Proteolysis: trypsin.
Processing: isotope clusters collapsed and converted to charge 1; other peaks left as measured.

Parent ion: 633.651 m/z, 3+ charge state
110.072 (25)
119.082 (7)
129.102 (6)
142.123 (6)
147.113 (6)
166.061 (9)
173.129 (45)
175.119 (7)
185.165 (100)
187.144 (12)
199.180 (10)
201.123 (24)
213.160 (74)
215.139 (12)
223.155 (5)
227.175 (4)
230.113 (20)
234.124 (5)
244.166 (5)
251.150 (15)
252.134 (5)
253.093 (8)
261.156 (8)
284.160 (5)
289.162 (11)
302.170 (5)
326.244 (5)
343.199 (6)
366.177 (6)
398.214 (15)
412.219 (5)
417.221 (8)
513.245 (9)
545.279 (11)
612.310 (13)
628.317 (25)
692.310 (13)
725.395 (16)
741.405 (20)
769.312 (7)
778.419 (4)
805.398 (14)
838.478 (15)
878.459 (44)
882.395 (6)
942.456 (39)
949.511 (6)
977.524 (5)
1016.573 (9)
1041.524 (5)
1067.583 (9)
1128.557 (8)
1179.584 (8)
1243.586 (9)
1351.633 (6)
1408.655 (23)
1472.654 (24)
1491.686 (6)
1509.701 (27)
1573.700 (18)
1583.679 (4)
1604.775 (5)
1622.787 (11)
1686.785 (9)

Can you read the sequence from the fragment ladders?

Precursor m/z = 633.651, charge = 3+, neutral mass = 1897.931 Da.

With water plus a proton (19.018) as the starting point, the y ladder from the C-terminus reads:
y1 175.119: +156.101 = R
y? 289.162: +114.043 = a mass that would fit N, or G + G
y? 417.221: +128.059 = Q
y? 545.279: +128.058 = Q
y? 692.310: +147.031 = M(+15.99)
y? 805.398: +113.088 = L/I
y? 942.456: +137.058 = H
y? 1041.524: +99.068 = V
y? 1128.557: +87.033 = S
y? 1243.586: +115.029 = D
y? 1472.654: +229.068 = a gap that may be D + N (this step gives no order)
y? 1573.700: +101.046 = T
y? 1686.785: +113.085 = L/I
Spacing between the final y ion and MH+: 212.15 = a gap that may be L/I + V (this step gives no order)

Stepping through the b ions from the N-terminus, beginning from a proton (1.007):
b2 213.160: +212.153 = a gap that may be L/I + V (this step gives no order)
b3 326.244: +113.084 = L/I

Reading, N- to C-terminus: [gap 212.153]LT[gap 229.068]DSVHLM[Oxidation]QQ[gap 114.043]R (unresolved stretches are given as masses). Read L as L or I.

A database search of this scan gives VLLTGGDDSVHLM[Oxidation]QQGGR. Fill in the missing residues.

212.153 = VL (calculated 212.152)
229.068 = GGD (calculated 229.070)
114.043 = GG (calculated 114.043)
The peptide's calculated mass is 1897.932 Da.

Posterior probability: 0.99
Fragment matches: a2 = 185.165; b2 = 213.160; y8-CH4SO = 878.459; y8 = 942.456; y15-CH4SO = 1509.701; y6-CH4SO = 628.317; imm H = 110.072; y14 = 1472.654; y14-CH4SO = 1408.655; y7-CH4SO = 741.405; y15 = 1573.700; int(HL) = 251.150; y7 = 805.398; y6 = 692.310; int(LT-CO) = 187.144; int(LT) = 215.139; y3 = 289.162; y16-CH4SO = 1622.787; y5 = 545.279; int(LL-CO) = 199.180; y11 = 1243.586; y16 = 1686.785; y10 = 1128.557; y11-CH4SO = 1179.584; y4 = 417.221; y1 = 175.119; y13-CH4SO = 1351.633; b3 = 326.244; int(HL-CO) = 223.155; y9-CH4SO = 977.524; y9 = 1041.524; int(LL) = 227.175